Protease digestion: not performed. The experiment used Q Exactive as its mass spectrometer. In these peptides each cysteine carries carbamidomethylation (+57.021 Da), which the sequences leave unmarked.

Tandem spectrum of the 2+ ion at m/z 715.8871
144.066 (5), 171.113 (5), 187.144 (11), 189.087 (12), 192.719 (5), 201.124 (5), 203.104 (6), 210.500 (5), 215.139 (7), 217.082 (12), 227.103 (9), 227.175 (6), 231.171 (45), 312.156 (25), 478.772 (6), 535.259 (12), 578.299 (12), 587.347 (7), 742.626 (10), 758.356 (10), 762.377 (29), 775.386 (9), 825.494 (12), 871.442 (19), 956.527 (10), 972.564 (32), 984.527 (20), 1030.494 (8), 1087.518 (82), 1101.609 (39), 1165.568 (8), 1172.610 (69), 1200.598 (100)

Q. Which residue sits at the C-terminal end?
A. Valine, i.e. V.

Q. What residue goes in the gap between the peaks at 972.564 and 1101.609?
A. Gap of 129.045 observed, consistent with residue mass 129.043 for glutamate (E).

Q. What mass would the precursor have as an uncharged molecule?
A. 1429.760 Da. Working: subtract the proton mass 1.00728 from the m/z, then multiply by 2.

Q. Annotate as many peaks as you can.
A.
ion	m/z
int(GL)	171.11
int(TI-28)	187.14
a2	189.09
int(TI)	215.14
b2	217.08
int(LL)	227.18
y2	231.17
b3-18	312.16
b10-18^2	535.26
b6	762.38
y8	825.49
y9	972.56
b9	1030.49
b10	1087.52
y10	1101.61
a11	1172.61
b11	1200.60

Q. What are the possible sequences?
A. DTIEFRGPNGLLV
Confidence in the match: near certain, 99%

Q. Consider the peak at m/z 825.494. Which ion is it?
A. The peak at m/z 825.494 belongs to y8, i.e. the last 8 residues (RGPNGLLV), charge 1+.

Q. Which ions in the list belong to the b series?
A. b2, b6, b9, b10 and b11.

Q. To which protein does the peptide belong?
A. NADH-cytochrome b5 reductase 3 (Cyb5r3, Q9DCN2, Mus musculus), residues 138 to 150.

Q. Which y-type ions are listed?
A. y2, y8, y9 and y10.